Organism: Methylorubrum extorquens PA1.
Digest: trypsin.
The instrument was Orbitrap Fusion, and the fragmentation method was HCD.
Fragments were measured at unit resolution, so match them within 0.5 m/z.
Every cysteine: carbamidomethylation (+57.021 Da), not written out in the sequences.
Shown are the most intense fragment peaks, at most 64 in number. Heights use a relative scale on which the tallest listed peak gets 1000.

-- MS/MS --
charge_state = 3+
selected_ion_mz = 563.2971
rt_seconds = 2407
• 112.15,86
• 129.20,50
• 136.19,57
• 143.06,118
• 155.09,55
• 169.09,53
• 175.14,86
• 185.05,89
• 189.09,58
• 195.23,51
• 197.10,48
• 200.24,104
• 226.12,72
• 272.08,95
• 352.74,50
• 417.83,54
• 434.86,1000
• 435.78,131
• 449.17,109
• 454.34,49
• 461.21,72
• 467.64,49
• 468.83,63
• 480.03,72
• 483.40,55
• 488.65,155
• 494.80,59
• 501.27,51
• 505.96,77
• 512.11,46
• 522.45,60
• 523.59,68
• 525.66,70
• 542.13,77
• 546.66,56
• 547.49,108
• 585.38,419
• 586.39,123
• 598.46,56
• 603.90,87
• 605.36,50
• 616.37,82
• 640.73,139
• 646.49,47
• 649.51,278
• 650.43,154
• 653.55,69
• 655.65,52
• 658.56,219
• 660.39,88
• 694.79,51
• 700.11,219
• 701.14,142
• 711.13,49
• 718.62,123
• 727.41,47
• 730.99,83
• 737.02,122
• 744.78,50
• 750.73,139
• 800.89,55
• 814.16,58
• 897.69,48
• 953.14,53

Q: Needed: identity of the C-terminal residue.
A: R, that is, arginine.

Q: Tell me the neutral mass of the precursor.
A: Neutral mass: 1686.869 Da; formula: (m/z − 1.00728) × 3.

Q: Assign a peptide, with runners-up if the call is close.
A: STTTQSVDPVFRPPR
Conf.: high, 99%

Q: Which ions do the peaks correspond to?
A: y1 at 175.14, y2 at 272.08, y3++ at 185.05, y7++ at 434.86, y10++ at 585.38, y11++ at 649.51, y13++ at 750.73, y14++ at 800.89, b2 at 189.09, b12++ at 660.39, b5-H2O at 501.27, y12++ or b13-H2O++ at 700.11